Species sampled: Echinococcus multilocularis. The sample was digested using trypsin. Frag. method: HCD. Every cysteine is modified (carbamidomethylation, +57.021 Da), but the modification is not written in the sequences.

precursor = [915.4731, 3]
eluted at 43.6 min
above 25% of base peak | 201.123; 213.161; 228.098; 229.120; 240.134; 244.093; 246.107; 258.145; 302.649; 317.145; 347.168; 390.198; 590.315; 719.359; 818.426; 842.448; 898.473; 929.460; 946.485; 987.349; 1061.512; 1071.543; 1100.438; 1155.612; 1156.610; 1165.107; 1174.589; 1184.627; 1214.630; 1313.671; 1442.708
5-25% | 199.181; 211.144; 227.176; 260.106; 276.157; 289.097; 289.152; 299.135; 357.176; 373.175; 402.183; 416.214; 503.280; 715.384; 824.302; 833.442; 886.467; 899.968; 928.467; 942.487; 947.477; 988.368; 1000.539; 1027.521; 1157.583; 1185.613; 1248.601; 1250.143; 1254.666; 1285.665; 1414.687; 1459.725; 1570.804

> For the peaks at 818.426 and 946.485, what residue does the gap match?
The gap is 128.059, which matches glutamine (Q), residue mass 128.059.

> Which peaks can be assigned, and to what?
276.157 (y2) | 390.198 (y3) | 503.280 (y4) | 590.315 (y5) | 719.359 (y6) | 818.426 (y7) | 946.485 (y8) | 1061.512 (y9) | 1174.589 (y10) | 1165.107 (y19++) | 1214.630 (y20++) | 1250.143 (y21++) | 1285.665 (y22++) | 246.107 (b3) | 317.145 (b4) | 416.214 (b5) | 1071.543 (b10) | 1184.627 (b11) | 1313.671 (b12) | 1442.708 (b13) | 1570.804 (b14) | 842.448 (b15++) | 899.968 (b16++) | 258.145 (y2-H2O) | 373.175 (y3-NH3) | 928.467 (y8-H2O) | 929.460 (y8-NH3) | 1414.687 (y12-NH3) | 228.098 (b3-H2O) | 299.135 (b4-H2O) | 833.442 (b15-H2O++) | 289.152 (a4) | 201.123 (int SL) | 229.120 (int VE) | 244.093 (int DQ) | 357.176 (int VEQ)

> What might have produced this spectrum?
SSAAVEQLREIEEKIDQVESLNEK [secure]

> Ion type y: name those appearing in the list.
y2, y3, y4, y5, y6, y7, y8, y9, y10, y19, y20, y21 and y22.